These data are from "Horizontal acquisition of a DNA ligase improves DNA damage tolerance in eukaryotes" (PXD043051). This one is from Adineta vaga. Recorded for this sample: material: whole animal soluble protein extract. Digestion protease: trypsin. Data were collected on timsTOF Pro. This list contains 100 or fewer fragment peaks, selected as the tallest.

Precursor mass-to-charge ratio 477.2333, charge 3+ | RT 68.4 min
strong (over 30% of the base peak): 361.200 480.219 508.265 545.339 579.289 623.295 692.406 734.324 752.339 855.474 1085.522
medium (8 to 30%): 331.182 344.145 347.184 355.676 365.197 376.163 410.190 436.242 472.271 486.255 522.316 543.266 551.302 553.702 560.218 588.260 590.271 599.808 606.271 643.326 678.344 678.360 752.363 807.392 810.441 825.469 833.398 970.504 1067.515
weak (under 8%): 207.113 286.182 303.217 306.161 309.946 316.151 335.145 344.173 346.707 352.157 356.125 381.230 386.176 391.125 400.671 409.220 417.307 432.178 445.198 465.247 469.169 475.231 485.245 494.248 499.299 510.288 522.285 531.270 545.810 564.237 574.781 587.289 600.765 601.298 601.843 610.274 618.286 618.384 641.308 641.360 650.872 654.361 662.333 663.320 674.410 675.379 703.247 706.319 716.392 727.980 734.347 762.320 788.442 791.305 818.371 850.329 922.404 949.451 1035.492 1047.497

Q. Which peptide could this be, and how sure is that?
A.
1. NIHDVVEDFWR 99%

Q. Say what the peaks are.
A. 361.20 is y2; 508.27 is y3; 623.30 is y4; 752.34 is y5; 365.20 is b3; 480.22 is b4; 579.29 is b5; 678.36 is b6; 807.39 is b7; 344.17 is y2-NH3; 606.27 is y4-NH3; 734.32 is y5-H2O; 833.40 is y6-H2O; 1047.50 is y8-H2O; 347.18 is b3-H2O; 344.15 is internal VED; 465.25 is internal IHDV

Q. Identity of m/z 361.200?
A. The peak at m/z 361.200 is assigned to y2, which represents the last 2 residues (WR), charge 1+.